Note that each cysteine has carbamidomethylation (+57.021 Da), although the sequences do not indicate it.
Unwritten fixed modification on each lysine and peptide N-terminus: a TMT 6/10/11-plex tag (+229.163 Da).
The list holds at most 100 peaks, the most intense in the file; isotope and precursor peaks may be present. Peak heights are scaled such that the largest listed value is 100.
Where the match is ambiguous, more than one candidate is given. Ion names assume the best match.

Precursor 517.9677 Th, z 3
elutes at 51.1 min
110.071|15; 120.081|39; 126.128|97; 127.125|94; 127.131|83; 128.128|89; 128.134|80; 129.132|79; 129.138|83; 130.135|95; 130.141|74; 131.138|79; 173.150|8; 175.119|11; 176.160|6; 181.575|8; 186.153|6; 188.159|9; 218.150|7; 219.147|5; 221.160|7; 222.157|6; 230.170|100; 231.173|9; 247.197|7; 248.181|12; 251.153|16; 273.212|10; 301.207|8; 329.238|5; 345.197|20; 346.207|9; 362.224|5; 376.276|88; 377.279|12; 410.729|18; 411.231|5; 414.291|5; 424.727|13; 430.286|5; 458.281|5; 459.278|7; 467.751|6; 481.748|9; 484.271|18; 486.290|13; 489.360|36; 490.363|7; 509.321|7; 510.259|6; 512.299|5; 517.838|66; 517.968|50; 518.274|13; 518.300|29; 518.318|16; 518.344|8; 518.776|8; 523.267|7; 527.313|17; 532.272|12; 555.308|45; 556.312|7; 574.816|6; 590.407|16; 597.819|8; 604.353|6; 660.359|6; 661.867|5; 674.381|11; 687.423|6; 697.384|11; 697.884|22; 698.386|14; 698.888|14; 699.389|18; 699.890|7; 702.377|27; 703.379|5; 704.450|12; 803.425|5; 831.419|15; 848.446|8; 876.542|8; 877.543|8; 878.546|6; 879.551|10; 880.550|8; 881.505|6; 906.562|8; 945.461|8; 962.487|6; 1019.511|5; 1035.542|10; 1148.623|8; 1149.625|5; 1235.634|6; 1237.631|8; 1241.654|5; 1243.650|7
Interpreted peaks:
F immonium: 120.081
reporter ion: 126.128
reporter ion: 127.125
reporter ion: 127.131
reporter ion: 128.128
reporter ion: 128.134
reporter ion: 129.132
reporter ion: 129.138
reporter ion: 130.135
reporter ion: 130.141
reporter ion: 131.138
tag ion: 230.170
tag ion iso1: 231.173
b2^2+: 251.153
b1: 345.197
y1: 376.276
y1 iso1: 377.279
b5^2+: 424.727
b6^2+: 481.748
b2-NH3: 484.271
y2: 489.360
y2 iso1: 490.363
precursor^3+: 517.968
precursor^3+ iso1: 518.300
b7-H2O^2+: 523.267
b7^2+: 532.272
b3-NH3: 555.308
b3-NH3 iso1: 556.312
y3: 590.407
y8^2+: 604.353
y4-NH3: 687.423
b4-NH3: 702.377
b4-NH3 iso1: 703.379
y4: 704.450
b5-NH3: 831.419
b5: 848.446
b6-NH3: 945.461
b6: 962.487
Peptide: DRAFENTLK
P(correct): 99%
Molecular formula: C63[13C]8H116N16[15N]2O20 | Error: -0.6 ppm | Share of listed intensity explained: 72% | Protein match: Diacylglycerol kinase delta (Dgkd, E9PUQ8) | Position in protein: 944-952 | Protein's organism: Mus musculus | Order not shown by the fragments: A3-E5

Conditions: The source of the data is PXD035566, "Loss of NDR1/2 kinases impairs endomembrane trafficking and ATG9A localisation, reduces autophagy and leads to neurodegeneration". The sample was prepared from Mus musculus. Conditions of this sample: strain: C57BL/6J background; material: hippocampus; time: postnatal day 20; extract: total proteome (phospho-enrichment flow-through), high-pH reversed-phase fraction; tmt mix: 5 control and 5 Ndr1/2 double knockout hippocampi; fraction: high-pH fraction 4. The proteins had been digested by trypsin. Fragmentation was carried out by HCD, with Orbitrap Eclipse as the instrument.